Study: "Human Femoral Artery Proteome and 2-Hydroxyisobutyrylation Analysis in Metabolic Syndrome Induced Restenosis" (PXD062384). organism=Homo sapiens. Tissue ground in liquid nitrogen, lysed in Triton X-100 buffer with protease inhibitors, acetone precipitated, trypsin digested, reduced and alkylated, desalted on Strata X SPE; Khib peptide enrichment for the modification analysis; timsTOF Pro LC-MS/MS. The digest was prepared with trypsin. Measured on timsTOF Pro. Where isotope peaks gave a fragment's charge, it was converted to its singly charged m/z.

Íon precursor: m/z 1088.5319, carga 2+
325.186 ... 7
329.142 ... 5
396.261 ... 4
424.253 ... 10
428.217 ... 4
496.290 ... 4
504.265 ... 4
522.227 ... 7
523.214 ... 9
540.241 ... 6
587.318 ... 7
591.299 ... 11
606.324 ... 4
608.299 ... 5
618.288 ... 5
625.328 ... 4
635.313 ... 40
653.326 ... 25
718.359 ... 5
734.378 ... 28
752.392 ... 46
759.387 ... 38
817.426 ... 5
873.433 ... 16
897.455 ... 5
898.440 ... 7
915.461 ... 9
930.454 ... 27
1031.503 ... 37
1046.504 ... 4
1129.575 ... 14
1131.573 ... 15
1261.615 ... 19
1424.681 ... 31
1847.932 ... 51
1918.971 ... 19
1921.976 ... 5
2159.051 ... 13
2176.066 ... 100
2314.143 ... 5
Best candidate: EQAPNLVYMVTGNPASDEIK
Confidence: 99%
Mods: none; Chemical formula: C94H150N24O33S; Calculated mass: 2175.0518 Da; Intensity explained: 88%; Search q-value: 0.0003; Protein match: von Willebrand factor (VWF, P04275); Position in protein: 1598-1617; Protein's organism: Homo sapiens; Residues the ladder does not order: E1-Q2, P4-N5, P14-A15, D17-K20
Peak labels: y4 at 504.265; y5 at 591.299; y7 at 759.387; y8 at 873.433; y9 at 930.454; y10 at 1031.503; y12 at 1261.615; y13 at 1424.681; y17 at 1847.932; y18 at 1918.971; b3 at 329.142; b5 at 540.241; b6 at 653.326; b7 at 752.392; b8 at 915.461; b9 at 1046.504; b5-H2O at 522.227; b5-NH3 at 523.214; b6-H2O at 635.313; b7-H2O at 734.378; b8-H2O at 897.455; b8-NH3 at 898.440; a6 at 625.328; p at 2176.066; int PNL at 325.186; int PNLV at 424.253; int PNLVY at 587.318; int PNLVYM at 718.359